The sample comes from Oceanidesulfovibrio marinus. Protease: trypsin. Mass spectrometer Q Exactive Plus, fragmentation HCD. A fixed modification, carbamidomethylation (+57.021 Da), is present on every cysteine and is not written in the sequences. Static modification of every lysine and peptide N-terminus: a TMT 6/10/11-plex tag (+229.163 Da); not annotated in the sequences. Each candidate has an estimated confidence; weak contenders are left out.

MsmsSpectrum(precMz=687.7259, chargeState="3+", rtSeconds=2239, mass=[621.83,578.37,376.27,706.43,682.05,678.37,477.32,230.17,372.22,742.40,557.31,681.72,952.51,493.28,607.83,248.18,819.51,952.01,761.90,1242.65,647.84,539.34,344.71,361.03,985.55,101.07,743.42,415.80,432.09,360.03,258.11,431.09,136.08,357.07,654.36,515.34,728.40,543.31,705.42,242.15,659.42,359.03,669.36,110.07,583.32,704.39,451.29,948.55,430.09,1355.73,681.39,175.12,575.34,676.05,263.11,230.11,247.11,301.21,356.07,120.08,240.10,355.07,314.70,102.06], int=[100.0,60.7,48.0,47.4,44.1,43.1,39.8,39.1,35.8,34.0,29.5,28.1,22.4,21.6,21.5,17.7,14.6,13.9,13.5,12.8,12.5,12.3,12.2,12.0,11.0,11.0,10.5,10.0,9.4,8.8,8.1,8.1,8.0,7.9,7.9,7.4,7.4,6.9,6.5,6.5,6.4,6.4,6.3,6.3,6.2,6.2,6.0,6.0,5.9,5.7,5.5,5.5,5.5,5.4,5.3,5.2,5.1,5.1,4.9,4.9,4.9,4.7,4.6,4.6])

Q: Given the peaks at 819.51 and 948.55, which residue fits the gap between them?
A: A gap of 129.04 fits glutamate (E), residue mass 129.04.

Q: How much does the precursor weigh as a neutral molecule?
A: Mass (neutral) 2060.156 Da, computed as (m/z − 1.00728) × 3.

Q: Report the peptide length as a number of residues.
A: 13 residues long.

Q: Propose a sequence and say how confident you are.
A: RIEDLEQELQTTK - 99%

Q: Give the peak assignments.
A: 101.07 (imm Q) | 102.06 (imm E) | 230.11 (int QT) | 230.17 (intact tag) | 240.10 (int EQ-H2O) | 242.15 (int LQ) | 258.11 (int EQ) | 314.70 (b3^2) | 344.71 (y4-H2O^2) | 372.22 (b4^2) | 376.27 (y1) | 477.32 (y2) | 493.28 (b6^2) | 557.31 (b7^2) | 578.37 (y3) | 621.83 (b8^2) | 669.36 (b9-H2O^2) | 678.37 (b9^2) | 681.72 (p-H2O^3) | 682.05 (p-NH3^3) | 706.43 (y4) | 742.40 (b10^2) | 743.42 (b4) | 819.51 (y5) | 948.55 (y6) | 985.55 (b6) | 1242.65 (b8) | 1355.73 (b9)

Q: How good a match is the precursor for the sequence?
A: The calculated m/z comes out at 687.7246, for an error of +1.9 ppm.

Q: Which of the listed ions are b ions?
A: b3, b4, b6, b7, b8, b9 and b10.

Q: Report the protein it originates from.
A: PAS domain S-box protein (E8L03_00310, A0ABX6ND12), residues 666 to 678 (other genes whose proteins hold it: 1).

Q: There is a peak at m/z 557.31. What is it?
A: For m/z 557.31, the assignment is b7^2: the first 7 residues (RIEDLEQ), charge 2+.